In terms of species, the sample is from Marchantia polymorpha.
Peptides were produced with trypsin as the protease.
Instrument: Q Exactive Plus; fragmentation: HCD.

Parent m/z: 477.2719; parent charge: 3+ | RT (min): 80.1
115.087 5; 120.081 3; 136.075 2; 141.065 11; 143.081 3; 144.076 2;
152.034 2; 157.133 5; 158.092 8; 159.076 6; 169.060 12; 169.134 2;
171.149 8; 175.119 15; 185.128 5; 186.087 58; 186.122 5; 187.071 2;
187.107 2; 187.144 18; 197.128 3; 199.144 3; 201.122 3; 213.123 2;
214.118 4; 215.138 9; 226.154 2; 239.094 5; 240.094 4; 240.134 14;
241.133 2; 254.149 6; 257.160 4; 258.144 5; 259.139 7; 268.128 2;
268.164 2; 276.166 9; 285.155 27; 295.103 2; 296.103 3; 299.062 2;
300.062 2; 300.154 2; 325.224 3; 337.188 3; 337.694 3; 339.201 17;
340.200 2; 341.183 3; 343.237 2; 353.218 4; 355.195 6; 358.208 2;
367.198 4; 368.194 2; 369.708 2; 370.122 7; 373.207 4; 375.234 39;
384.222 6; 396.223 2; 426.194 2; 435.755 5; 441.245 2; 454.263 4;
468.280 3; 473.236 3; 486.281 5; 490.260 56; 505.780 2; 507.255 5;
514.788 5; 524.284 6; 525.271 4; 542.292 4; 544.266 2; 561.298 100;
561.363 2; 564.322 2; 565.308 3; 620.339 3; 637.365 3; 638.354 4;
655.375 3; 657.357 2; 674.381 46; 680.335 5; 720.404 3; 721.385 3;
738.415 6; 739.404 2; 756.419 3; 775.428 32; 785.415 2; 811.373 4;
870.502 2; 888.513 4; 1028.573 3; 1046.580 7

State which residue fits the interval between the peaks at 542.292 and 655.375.
For a gap of 113.083, the match is leucine or isoleucine (L/I), with residue mass 113.084.

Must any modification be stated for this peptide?
No, none to report.

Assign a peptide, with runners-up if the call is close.
ANVVGTLTLADVTR (confidence 99%)

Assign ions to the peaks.
141.07 is int(GT-H2O); 157.13 is int(LA-CO); 158.09 is a2; 159.08 is int(GT); 169.06 is b2-NH3; 171.15 is int(VV-CO); 175.12 is y1; 185.13 is int(LA); 186.09 is b2; 186.12 is int(NV-CO); 187.07 is int(AD); 187.14 is int(TL-CO); 197.13 is int(TL-H2O); 199.14 is int(VV); 201.12 is int(VT); 214.12 is int(NV); 215.14 is int(TL); 240.13 is int(VGT-H2O); 257.16 is a3; 258.14 is int(VGT); 259.14 is y2-NH3; 268.13 is b3-NH3; 276.17 is y2; 285.16 is b3; 300.15 is int(LAD); 337.69 is y6++; 358.21 is y3-NH3; 367.20 is b4-NH3; 373.21 is int(GTLT); 375.23 is y3; 384.22 is b4; 435.76 is y8-H2O++; 441.25 is b5; 473.24 is y4-NH3; 486.28 is y9-H2O++; 490.26 is y4; 514.79 is y10-H2O++; 524.28 is b6-H2O; 542.29 is b6; 544.27 is y5-NH3; 561.30 is y5; 564.32 is y11-H2O++; 637.37 is b7-H2O; 638.35 is b7-NH3; 655.38 is b7; 657.36 is y6-NH3; 674.38 is y6; 738.42 is b8-H2O; 756.42 is b8; 775.43 is y7; 870.50 is y8-H2O; 888.51 is y8; 1028.57 is y10-H2O; 1046.58 is y10

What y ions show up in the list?
y1, y2, y3, y4, y5, y6, y7, y8 and y10.

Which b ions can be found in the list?
b2, b3, b4, b5, b6, b7 and b8.

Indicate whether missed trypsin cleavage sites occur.
Count: 0.